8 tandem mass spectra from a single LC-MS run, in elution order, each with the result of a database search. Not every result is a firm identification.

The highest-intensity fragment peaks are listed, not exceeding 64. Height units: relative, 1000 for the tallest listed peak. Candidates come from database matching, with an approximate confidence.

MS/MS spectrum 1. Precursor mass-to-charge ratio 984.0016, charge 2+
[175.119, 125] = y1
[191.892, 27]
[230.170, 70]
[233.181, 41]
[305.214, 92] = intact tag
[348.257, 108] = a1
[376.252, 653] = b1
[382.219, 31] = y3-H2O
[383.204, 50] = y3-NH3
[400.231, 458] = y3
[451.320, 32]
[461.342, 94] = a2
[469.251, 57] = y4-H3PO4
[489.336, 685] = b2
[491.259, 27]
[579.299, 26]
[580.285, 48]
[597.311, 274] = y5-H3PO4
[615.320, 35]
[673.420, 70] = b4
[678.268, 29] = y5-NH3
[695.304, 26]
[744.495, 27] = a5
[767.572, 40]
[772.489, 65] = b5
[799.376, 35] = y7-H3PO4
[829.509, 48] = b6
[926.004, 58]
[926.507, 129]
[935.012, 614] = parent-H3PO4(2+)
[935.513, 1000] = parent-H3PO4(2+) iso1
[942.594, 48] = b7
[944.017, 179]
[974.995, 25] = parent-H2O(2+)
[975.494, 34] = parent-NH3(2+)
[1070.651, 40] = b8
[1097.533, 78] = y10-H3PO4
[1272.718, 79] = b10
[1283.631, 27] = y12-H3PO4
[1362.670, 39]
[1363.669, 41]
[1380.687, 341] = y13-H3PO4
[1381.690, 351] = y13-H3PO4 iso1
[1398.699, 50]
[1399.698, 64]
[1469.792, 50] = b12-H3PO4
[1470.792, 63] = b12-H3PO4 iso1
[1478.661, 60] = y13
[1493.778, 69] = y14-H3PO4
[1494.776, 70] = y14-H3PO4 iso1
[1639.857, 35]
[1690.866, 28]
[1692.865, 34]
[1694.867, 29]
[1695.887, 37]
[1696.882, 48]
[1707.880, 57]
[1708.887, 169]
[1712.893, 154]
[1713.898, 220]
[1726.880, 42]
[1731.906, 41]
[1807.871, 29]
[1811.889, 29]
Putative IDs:
1. (tmtpro)-ALPSVGLQSDQS(ph)PQR (confidence 0.99)
Elemental formula: C74[13C]7H137N22[15N]2O30P | Error: +2.1 ppm | Bonds covered: 10 of 14 | Organism: Mus musculus

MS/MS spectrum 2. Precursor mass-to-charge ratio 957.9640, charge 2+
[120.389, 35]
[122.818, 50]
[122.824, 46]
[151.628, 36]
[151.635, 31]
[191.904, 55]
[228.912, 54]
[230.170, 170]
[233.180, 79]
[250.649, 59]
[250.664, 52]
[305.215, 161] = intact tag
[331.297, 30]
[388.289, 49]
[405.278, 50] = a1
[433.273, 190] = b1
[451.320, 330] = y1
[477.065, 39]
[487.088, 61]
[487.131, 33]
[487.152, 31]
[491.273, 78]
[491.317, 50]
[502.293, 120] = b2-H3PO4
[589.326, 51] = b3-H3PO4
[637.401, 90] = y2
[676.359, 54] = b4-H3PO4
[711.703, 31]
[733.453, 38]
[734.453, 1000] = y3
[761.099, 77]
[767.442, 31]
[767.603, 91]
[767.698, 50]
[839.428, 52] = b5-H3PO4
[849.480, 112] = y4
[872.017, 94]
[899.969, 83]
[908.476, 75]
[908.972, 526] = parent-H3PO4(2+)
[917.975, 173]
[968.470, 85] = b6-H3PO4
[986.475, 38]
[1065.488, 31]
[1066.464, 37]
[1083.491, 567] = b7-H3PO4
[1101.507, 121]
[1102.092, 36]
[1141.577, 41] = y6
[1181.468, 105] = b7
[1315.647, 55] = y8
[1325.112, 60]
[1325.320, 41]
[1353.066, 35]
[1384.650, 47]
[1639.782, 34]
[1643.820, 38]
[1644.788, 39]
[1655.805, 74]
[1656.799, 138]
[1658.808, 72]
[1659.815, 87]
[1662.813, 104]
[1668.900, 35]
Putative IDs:
1. (tmtpro)-QS(ph)SSYEDPWK(tmtpro) (confidence 0.90)
Elemental formula: C70[13C]14H126N15[15N]4O29P | Error: +4.0 ppm | Bonds covered: 7 of 9 | Organism: Mus musculus

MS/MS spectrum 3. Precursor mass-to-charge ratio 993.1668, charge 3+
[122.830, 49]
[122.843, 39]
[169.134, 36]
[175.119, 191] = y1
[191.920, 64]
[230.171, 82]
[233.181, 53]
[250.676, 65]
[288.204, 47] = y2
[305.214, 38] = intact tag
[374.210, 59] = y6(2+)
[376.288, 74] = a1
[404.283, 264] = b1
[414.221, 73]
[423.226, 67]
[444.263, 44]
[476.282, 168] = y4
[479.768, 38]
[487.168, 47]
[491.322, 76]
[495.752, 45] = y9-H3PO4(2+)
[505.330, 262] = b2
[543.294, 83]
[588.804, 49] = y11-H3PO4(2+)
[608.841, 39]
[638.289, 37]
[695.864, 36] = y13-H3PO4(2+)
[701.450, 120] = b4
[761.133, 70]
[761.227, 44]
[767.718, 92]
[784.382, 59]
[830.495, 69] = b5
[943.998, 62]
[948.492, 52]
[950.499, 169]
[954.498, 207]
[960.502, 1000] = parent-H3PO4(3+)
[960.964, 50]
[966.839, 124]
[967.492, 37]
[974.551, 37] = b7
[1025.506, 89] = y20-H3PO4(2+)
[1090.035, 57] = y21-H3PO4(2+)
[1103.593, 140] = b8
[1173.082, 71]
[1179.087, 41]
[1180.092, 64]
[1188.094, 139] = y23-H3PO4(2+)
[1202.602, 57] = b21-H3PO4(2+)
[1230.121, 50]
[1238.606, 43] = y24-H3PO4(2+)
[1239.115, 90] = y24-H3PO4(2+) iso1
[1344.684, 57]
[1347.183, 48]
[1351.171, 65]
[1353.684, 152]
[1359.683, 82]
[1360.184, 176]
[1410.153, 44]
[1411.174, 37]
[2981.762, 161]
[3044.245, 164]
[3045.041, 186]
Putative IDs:
1. (tmtpro)-VTPVEGSEIGSETLSVSS(ph)SRDSTLR (confidence 0.30)
2. (tmtpro)-VTPVEGSEIGSETLSVSSS(ph)RDSTLR (confidence 0.30)
3. (tmtpro)-VTPVEGSEIGSETLSVS(ph)SSRDSTLR (confidence 0.30)
Positional isomers that this scan does not fully resolve.
Organism: Mus musculus

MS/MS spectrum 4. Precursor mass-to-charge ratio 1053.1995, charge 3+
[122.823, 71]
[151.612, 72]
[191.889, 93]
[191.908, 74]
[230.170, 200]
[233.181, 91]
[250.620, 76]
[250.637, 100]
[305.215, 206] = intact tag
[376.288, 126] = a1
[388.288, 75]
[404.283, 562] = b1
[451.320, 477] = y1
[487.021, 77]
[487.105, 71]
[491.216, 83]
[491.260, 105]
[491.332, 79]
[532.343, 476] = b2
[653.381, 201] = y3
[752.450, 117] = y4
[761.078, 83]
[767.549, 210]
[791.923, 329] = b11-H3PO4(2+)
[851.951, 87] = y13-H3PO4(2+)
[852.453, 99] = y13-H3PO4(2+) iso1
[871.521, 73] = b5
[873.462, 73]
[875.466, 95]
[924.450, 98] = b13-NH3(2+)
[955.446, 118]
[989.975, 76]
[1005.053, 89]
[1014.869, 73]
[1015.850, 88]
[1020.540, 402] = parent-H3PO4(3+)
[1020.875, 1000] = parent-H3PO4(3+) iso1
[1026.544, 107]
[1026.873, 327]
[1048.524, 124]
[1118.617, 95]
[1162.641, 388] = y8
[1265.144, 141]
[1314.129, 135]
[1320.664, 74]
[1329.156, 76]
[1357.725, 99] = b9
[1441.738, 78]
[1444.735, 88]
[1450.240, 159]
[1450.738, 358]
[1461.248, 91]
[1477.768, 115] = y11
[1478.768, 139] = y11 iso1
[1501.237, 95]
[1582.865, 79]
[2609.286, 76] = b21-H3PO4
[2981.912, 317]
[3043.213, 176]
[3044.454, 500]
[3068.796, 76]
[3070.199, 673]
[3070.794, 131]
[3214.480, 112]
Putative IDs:
1. (tmtpro)-VQPEIEELDRS(ph)PSMPGQQVSDK(tmtpro) (confidence 0.90)
Elemental formula: C119[13C]14H220N31[15N]4O48PS | Error: +3.4 ppm | Bonds covered: 9 of 21 | Organism: Mus musculus

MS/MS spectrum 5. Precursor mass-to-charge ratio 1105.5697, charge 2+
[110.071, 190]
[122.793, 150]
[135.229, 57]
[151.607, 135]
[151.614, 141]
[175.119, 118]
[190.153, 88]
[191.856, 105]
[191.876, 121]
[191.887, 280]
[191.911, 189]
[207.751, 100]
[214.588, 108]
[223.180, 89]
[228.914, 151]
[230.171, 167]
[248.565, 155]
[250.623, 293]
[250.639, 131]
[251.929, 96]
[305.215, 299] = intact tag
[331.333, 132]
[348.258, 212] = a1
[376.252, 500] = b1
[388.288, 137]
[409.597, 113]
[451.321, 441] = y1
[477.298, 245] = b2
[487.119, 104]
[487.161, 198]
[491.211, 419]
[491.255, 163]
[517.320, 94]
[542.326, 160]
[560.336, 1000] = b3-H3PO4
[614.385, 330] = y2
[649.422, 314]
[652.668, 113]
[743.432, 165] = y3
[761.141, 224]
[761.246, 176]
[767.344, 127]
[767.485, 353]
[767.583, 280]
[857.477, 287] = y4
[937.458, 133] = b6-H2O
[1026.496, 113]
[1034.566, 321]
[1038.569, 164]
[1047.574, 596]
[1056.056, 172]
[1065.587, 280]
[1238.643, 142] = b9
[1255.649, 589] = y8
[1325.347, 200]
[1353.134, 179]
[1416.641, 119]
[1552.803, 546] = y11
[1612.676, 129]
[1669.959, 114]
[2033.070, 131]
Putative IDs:
1. (tmtpro)-ATT(ph)PSLPSVDNEYK(tmtpro) (confidence 0.95)
Elemental formula: C82[13C]14H155N18[15N]4O34P | Error: +3.8 ppm | Bonds covered: 9 of 13 | Organism: Mus musculus

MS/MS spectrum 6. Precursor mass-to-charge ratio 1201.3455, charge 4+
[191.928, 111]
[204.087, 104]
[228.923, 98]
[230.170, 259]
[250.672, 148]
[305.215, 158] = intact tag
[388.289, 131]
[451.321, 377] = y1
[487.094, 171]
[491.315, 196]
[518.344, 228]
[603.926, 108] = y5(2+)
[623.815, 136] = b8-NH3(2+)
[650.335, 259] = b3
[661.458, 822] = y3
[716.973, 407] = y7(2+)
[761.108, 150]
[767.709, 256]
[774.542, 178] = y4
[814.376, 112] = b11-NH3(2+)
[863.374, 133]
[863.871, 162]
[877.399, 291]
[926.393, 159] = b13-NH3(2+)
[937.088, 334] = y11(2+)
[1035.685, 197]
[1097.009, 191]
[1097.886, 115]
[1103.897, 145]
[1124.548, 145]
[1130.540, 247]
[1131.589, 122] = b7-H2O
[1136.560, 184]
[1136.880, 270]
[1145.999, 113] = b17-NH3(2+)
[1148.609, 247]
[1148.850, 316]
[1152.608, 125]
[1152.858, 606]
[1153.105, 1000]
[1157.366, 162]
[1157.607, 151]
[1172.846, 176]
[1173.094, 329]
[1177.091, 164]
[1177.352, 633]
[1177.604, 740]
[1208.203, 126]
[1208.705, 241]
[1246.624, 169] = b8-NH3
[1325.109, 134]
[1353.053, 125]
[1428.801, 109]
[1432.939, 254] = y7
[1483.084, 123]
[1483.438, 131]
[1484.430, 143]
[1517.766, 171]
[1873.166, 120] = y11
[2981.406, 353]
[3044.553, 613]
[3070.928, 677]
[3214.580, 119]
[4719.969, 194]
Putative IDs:
1. (tmtpro)-TEDERITNHEDGS(ph)PVNEPNETT(ph)PLTEPEK(tmtpro)LPLK(tmtpro) (confidence 0.35)
2. (tmtpro)-TEDERIT(ph)NHEDGS(ph)PVNEPNETTPLTEPEK(tmtpro)LPLK(tmtpro) (confidence 0.20)
Positional isomers that this scan does not fully resolve.

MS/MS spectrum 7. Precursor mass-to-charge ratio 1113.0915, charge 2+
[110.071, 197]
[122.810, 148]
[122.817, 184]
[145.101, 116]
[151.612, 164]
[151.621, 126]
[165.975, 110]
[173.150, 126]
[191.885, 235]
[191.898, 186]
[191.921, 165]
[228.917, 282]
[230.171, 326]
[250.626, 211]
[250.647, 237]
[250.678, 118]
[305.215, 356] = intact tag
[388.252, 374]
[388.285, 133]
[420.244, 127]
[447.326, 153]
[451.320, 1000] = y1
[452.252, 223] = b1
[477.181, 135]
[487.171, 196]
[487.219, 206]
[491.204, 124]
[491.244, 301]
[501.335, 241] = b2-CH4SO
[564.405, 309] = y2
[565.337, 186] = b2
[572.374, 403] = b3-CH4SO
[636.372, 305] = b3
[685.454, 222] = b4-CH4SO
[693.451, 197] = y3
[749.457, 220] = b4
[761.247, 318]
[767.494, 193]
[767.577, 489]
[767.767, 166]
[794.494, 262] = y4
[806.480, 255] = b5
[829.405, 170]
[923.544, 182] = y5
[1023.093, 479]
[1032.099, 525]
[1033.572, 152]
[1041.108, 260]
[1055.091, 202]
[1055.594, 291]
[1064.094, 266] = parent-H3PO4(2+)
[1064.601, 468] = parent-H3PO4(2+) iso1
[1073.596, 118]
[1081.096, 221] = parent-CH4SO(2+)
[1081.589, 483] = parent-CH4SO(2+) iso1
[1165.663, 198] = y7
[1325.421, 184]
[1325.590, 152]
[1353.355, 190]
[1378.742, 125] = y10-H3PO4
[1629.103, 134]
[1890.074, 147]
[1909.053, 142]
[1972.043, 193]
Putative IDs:
1. (tmtpro)-M(ox)IALGSS(ph)LEETEIK(tmtpro) (confidence 0.55)
2. (tmtpro)-M(ox)IALGS(ph)SLEETEIK(tmtpro) (confidence 0.45)
Positional isomers that this scan does not fully resolve.
Organism: Mus musculus

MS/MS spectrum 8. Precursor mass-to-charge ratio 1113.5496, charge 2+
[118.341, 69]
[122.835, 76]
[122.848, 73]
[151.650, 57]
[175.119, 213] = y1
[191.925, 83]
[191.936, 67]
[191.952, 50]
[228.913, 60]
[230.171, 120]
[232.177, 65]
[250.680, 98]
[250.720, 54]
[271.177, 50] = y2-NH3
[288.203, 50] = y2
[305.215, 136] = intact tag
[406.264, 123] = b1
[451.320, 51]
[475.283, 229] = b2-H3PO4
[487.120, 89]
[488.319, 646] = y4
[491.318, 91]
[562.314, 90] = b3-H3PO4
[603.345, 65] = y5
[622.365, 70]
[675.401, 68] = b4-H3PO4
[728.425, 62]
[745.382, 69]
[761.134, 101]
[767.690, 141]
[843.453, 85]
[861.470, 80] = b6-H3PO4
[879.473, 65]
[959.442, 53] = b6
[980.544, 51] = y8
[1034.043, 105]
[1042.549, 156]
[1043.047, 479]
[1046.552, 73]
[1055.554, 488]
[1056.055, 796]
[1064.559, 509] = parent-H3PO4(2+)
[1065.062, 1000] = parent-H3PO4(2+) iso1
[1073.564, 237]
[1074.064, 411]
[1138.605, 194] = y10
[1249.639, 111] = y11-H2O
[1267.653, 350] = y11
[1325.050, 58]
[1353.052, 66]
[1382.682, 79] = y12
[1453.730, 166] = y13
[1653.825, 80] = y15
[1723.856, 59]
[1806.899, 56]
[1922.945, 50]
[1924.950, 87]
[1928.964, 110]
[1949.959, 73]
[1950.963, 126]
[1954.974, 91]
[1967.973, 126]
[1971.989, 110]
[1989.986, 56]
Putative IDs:
1. (tmtpro)-TS(ph)SIADEGTYTLDSILR (confidence 0.90)
2. (tmtpro)-TSS(ph)IADEGTYTLDSILR (confidence 0.10)
Positional isomers that this scan does not fully resolve.
Elemental formula: C86[13C]7H154N21[15N]2O37P | Error: +2.6 ppm | Bonds covered: 11 of 16 | Organism: Mus musculus

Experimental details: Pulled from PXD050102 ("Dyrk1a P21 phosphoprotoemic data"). Organism(s): Mus musculus. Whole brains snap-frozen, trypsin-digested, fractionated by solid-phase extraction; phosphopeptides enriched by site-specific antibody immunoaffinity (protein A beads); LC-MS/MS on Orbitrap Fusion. Recorded for this sample: material: whole brain; time: postnatal day 21; extract: phosphopeptide immunoaffinity enrichment. Enzyme: trypsin. Instrument used: Orbitrap Fusion. Fragmentation used: HCD.